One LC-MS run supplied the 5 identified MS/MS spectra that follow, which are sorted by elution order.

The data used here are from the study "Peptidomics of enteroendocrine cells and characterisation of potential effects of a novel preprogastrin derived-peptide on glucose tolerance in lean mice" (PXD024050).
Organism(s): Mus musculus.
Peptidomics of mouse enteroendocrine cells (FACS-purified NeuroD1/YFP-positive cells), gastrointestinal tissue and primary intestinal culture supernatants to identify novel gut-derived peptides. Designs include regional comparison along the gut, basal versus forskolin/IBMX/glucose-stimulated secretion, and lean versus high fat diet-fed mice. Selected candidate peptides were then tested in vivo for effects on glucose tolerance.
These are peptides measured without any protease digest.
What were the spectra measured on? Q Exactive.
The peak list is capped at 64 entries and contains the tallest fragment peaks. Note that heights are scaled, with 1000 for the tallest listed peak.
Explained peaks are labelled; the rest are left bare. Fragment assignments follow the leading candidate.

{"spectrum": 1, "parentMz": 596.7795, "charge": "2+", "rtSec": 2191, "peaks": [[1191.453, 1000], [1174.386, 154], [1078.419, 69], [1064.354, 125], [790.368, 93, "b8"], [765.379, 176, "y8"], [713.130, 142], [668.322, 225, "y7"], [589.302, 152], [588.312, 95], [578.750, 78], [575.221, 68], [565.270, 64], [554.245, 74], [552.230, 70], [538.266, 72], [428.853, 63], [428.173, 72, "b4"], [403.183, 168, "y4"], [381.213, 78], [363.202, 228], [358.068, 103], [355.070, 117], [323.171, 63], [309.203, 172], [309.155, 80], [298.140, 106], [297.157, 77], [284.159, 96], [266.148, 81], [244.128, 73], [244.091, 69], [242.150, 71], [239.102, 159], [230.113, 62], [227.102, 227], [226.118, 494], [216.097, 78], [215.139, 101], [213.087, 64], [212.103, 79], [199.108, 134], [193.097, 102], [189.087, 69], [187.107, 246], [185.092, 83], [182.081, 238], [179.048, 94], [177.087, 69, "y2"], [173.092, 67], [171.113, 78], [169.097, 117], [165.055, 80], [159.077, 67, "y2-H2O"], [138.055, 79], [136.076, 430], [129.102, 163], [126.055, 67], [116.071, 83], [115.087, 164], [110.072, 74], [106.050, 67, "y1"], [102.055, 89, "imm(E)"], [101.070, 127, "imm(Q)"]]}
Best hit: SDPQPPPAPEAS [high, 90%]
Chemical formula: C51H77N13O20
Calculated mass: 1191.5408 Da
Matched intensity: 14%
Cleavages seen: 5 of 11
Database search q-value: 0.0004
Protein match: Synaptic vesicle membrane protein VAT-1 homolog (Vat1, Q62465)
Protein positions: 42-53
Order not shown by the fragments: S1-Q4, P6-A8, P9-E10

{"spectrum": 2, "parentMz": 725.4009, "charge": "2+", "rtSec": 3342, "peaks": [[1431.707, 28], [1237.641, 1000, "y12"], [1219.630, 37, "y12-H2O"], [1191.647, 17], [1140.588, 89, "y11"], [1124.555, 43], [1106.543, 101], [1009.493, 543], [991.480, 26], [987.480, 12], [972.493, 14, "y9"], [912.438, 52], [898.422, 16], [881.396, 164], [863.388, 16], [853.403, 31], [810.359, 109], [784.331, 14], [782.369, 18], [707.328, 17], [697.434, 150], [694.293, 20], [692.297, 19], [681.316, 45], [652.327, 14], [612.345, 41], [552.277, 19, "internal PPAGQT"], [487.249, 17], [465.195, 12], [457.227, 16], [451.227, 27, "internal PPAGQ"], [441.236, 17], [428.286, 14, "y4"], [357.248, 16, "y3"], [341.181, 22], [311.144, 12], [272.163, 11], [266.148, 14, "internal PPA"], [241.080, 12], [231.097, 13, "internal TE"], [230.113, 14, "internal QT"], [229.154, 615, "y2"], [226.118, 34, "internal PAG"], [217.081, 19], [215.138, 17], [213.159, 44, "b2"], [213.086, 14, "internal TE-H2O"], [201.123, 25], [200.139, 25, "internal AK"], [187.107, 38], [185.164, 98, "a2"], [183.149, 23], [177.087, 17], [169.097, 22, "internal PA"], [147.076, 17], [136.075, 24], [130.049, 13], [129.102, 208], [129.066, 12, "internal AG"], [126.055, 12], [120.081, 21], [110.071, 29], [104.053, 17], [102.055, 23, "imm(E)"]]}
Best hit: VIPPAGQTEEAKPI [high, 90%]
Chemical formula: C65H108N16O21
Calculated mass: 1448.7875 Da
Matched intensity: 51%
Cleavages seen: 6 of 13
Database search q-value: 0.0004
Protein match: Hypoxia up-regulated protein 1 (Hyou1, Q9JKR6)
Protein positions: 941-954
Order not shown by the fragments: V1-I2, P4-A5, G6-E10, P13-I14

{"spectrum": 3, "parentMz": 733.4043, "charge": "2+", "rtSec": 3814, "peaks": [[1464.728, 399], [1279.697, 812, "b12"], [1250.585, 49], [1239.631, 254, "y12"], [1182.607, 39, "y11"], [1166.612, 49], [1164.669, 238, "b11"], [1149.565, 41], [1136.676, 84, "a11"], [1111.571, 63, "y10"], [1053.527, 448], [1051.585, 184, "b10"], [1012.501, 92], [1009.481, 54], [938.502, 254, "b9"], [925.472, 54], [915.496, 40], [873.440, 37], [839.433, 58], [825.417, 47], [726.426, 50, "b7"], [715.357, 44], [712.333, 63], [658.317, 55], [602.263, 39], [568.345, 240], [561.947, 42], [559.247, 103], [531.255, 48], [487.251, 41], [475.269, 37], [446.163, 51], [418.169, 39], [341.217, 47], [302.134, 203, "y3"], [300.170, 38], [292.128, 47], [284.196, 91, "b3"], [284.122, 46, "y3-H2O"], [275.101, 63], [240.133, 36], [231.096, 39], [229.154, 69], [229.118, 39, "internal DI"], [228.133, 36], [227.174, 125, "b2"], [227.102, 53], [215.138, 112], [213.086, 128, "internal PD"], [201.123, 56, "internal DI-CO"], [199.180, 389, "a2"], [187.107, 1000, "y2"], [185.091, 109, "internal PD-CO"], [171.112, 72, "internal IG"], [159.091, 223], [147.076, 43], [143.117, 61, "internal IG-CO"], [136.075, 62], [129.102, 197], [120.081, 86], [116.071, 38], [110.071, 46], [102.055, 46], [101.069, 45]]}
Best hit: IIGATNRPDIIDPA [very high, 99%]
Chemical formula: C64H108N18O21
Calculated mass: 1464.7936 Da
Matched intensity: 55%
Cleavages seen: 8 of 13
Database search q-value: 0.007
Protein match: Transitional endoplasmic reticulum ATPase (Vcp, Q01853)
Protein positions: 619-632
Order not shown by the fragments: T5-R7, P8-D9, P13-A14

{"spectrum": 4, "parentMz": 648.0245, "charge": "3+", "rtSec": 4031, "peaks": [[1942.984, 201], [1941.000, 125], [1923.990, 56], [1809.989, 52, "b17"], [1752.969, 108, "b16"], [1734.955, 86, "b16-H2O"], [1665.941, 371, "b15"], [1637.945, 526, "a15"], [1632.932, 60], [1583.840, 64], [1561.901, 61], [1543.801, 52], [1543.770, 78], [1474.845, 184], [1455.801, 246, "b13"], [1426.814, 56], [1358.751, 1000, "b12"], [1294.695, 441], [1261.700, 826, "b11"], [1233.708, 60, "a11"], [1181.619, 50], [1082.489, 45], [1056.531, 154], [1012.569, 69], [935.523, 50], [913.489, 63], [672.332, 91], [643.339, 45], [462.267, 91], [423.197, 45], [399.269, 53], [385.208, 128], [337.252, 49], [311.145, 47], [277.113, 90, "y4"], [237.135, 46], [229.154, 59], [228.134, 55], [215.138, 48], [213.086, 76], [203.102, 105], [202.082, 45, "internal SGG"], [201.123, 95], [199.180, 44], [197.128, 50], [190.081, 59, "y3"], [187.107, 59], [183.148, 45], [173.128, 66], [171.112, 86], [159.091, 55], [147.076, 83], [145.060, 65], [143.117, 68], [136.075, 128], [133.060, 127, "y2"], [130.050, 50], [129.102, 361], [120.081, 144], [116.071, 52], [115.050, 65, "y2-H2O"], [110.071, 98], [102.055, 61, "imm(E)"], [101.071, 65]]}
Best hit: RKEEPPSLRPAPPPISGGG [high, 90%]
Chemical formula: C85H140N26O26
Calculated mass: 1941.0432 Da
Matched intensity: 46%
Cleavages seen: 6 of 18
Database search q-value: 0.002
Protein match: Fibrinogen beta chain (Fgb, Q8K0E8)
Protein positions: 42-60
Order not shown by the fragments: R1-A11, P14-I15

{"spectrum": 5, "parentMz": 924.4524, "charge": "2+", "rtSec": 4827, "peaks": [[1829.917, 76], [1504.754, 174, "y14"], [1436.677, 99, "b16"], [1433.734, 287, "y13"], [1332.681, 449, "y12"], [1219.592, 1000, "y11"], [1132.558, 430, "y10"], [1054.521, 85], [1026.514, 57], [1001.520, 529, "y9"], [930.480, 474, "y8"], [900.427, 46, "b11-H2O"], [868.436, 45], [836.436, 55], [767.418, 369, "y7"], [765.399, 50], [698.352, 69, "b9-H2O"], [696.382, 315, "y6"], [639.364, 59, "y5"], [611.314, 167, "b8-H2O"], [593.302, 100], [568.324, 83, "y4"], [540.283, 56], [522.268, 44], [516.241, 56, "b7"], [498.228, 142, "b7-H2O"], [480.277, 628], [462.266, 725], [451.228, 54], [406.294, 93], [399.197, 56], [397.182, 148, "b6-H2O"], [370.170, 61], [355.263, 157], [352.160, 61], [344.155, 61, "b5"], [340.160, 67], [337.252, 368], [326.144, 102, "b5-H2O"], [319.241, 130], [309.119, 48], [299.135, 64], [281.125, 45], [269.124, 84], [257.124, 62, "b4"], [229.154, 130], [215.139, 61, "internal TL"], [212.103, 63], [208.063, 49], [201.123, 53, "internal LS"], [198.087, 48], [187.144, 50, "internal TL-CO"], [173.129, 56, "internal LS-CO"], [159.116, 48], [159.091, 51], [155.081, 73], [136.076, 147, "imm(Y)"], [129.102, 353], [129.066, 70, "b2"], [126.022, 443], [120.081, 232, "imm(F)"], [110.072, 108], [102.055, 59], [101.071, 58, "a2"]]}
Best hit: AGAGSATLSMAYAGARFVF [high, 90%]
Chemical formula: C83H126N22O24S
Calculated mass: 1846.9036 Da
Matched intensity: 56%
Cleavages seen: 14 of 18
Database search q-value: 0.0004
Protein match: Malate dehydrogenase, mitochondrial (Mdh2, P08249)
Protein positions: 242-260
Order not shown by the fragments: A1-G2, A3-G4, F17-F19